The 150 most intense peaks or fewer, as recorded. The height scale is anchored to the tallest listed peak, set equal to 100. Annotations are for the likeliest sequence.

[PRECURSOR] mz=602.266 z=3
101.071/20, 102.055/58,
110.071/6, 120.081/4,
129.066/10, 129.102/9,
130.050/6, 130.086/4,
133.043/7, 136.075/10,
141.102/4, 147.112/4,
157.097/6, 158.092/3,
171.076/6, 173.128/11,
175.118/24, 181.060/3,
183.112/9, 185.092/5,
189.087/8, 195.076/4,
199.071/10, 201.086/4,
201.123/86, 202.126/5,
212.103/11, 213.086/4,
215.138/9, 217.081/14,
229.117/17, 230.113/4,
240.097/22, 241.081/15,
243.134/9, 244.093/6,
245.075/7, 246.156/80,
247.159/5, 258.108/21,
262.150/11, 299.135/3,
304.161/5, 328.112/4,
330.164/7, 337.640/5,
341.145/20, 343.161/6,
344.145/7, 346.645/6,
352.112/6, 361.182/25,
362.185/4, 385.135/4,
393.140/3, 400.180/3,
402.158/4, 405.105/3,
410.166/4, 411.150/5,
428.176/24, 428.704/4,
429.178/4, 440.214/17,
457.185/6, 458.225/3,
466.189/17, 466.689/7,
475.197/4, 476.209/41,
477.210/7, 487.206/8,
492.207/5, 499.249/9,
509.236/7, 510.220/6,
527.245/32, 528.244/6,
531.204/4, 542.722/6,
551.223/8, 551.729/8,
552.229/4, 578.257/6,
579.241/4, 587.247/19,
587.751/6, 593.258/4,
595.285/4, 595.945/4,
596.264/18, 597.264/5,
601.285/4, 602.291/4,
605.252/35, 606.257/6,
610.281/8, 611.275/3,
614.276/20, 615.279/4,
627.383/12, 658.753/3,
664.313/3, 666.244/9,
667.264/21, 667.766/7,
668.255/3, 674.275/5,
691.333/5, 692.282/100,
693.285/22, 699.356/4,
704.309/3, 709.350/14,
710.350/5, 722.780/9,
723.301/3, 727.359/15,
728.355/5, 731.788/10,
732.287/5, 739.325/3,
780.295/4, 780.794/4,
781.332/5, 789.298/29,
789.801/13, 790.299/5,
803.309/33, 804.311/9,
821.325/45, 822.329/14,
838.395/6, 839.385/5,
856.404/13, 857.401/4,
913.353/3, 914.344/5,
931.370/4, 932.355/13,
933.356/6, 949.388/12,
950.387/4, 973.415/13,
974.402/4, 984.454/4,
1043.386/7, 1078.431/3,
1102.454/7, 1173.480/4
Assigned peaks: y1 +R at 175.12, y2 +A at 246.16, y3 +D at 361.18, y4 +D at 476.21, y5 +E at 605.25, y6 +S at 692.28, y6^2 at 346.65, y7 +E at 821.33, y8 +Q at 949.39, y8^2 at 475.20, y9 +E at 1078.43, y10^2 +L at 596.26, b2 +SP at 185.09, b3 +N at 299.14, b4 +E at 428.18, b5 +V at 527.25, b6 +S at 614.28, b7 +L at 727.36, b8 +E at 856.40, b9 +Q at 984.45, y1-NH3 at 158.09, y6-H2O at 674.28, y6-H2O^2 at 337.64, y7-H2O at 803.31, y7-H2O^2 at 402.16, y8-H2O at 931.37, y8-NH3 at 932.36, y8-H2O^2 at 466.19, y9-NH3^2 at 531.20, b4-H2O at 410.17, b4-NH3 at 411.15, b5-H2O at 509.24, b5-NH3 at 510.22, b7-H2O at 709.35, b8-H2O at 838.40, a2 at 157.10, a4 at 400.18, a5 at 499.25, SL-CO internal at 173.13, SL-H2O internal at 183.11, ES-CO internal at 189.09, ES-H2O internal at 199.07, SL internal at 201.12, PN internal at 212.10, LE-CO internal at 215.14, ES internal at 217.08, EV internal at 229.12, EQ-CO internal at 230.11, EQ-H2O internal at 240.10, LE internal at 243.13, NE internal at 244.09, ED internal at 245.08, EQ internal at 258.11, SLE internal at 330.16, PNE internal at 341.15, NEV internal at 343.16, PNEV internal at 440.21, SLEQ internal at 458.23, imm. Q at 101.07, imm. E at 102.06, SL internal iso1 at 202.13, y2 iso1 at 247.16, y3 iso1 at 362.19, b4 iso1 at 429.18, y8-H2O^2 iso1 at 466.69, y4 iso1 at 477.21, b5 iso1 at 528.24, y5 iso1 at 606.26, b6 iso1 at 615.28, y6 iso1 at 693.29, b7-H2O iso1 at 710.35, y7-H2O iso1 at 804.31, y7 iso1 at 822.33, b8 iso1 at 857.40, y8-NH3 iso1 at 933.36, y8 iso1 at 950.39
Suggested sequence: SPNEVSLEQESEDDAR (very strong, 99%)
PTMs: none; Molecular formula: C71H113N21O34; Calculated monoisotopic mass: 1803.7759 Da; Share of listed intensity explained: 71%; Bonds covered: 14 of 15; From protein: FERM, ARHGEF and pleckstrin domain-containing protein 2 (FARP2, O94887); Position in protein: 876-891

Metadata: Organism: Homo sapiens. Sample conditions: material: colorectal tissue, microdissected cells (FFPE); clinical group: adenoma. Proteins were digested with trypsin. Fragmented by HCD.